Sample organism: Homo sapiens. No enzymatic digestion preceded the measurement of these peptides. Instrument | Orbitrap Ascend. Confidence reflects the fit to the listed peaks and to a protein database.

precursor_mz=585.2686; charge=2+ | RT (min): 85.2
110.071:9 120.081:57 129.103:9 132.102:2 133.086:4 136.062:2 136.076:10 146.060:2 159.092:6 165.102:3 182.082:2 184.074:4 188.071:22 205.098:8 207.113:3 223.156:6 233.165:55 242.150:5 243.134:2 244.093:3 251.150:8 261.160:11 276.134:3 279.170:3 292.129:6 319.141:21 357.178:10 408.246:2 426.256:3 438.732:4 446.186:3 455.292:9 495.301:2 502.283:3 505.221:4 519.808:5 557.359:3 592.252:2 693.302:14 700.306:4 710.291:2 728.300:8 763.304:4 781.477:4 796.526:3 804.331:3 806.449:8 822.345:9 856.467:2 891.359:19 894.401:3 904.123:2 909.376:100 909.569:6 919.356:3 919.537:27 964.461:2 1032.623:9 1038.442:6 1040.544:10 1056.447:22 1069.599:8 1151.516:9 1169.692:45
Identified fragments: 182.082 y1+ | 319.141 y2+ | 505.221 y3+ | 592.252 y4+ | 693.302 y5+ | 822.345 y6+ | 909.376 y7+ | 1056.447 y8+ | 261.160 b2+ | 804.331 y6-H2O+ | 891.359 y7-H2O+ | 446.186 y7-H2O++ | 1038.442 y8-H2O+ | 233.165 a2+ | 110.071 imm(H) | 120.081 imm(F) | 136.076 imm(Y) | 159.092 imm(W)
Call: LFSETSWHY
Estimated confidence: 0.99
Share of listed intensity explained: 55% | Protein: DNA polymerase kappa (POLK, Q9UBT6) | Location: 386-394 | Species: Homo sapiens | Order not shown by the fragments: none